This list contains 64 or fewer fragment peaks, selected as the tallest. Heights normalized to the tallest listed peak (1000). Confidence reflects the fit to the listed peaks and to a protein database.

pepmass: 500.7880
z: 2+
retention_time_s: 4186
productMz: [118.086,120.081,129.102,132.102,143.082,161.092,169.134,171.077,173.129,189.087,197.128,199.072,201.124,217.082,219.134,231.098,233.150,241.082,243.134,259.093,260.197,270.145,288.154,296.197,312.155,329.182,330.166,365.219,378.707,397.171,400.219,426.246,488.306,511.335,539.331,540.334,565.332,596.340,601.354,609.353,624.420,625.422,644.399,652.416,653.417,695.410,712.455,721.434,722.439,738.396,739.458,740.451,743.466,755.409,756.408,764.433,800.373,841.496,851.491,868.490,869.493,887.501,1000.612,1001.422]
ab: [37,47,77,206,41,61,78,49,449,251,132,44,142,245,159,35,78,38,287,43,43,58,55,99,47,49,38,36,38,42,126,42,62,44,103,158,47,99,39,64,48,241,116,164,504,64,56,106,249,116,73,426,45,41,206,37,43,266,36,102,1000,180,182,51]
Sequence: SLQAPVVSTV, confident
Mods: none | Molecular formula: C44H77N11O15 | Monoisotopic mass: 999.5601 Da | Bonds covered: 7 of 9 | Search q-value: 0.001 | Protein: Keratin, type I cytoskeletal 20 (KRT20, P35900) | Species: Homo sapiens | Precursor neutral mass: 999.561 Da | Order taken from the database: S1-L2, P5-V6
Fragment ions: y(1) at 118.086, y(2) at 219.134, y(6) at 601.354, b(2) at 201.124, b(3) at 329.182, b(4) at 400.219, b(6) at 596.340, b(7) at 695.410, y(3)-H2O at 288.154, b(3)-NH3 at 312.155, b(8)-H2O at 764.433, a(2) at 173.129

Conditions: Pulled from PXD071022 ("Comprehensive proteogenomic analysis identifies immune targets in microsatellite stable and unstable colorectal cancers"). The biological source of the sample is Homo sapiens. The experiment did not involve protease digestion of the sample. The instrument used was Orbitrap Ascend.